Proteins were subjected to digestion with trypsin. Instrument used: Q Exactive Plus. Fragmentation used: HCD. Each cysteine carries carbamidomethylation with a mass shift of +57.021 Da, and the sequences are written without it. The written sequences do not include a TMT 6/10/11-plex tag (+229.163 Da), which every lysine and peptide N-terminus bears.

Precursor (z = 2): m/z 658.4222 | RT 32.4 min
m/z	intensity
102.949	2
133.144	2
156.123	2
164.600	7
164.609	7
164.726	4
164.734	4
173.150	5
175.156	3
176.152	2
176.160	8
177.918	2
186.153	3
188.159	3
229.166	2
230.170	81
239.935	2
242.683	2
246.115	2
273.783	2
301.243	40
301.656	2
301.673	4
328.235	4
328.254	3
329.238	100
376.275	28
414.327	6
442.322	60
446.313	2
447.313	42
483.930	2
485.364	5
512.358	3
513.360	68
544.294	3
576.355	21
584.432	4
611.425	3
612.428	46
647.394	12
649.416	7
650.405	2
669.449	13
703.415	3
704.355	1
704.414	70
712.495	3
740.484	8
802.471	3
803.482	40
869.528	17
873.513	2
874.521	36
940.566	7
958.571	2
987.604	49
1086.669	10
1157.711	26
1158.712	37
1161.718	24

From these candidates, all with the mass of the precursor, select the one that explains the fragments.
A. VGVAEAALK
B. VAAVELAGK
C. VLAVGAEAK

Result: C, VLAVGAEAK. For the b and y ions, the match counts are 4 for A, 4 for B and 16 for C.

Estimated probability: 99%
Peak annotations: 230.170: intact tag | 301.243: a1 | 329.238: b1 | 376.275: y1 | 414.327: a2 | 442.322: b2 | 447.313: y2 | 485.364: a3 | 513.360: b3 | 576.355: y3 | 584.432: a4 | 612.428: b4 | 647.394: y4 | 649.416: precursor-H2O++ | 669.449: b5 | 704.414: y5 | 712.495: a6 | 740.484: b6 | 803.482: y6 | 869.528: b7 | 874.521: y7 | 940.566: b8 | 987.604: y8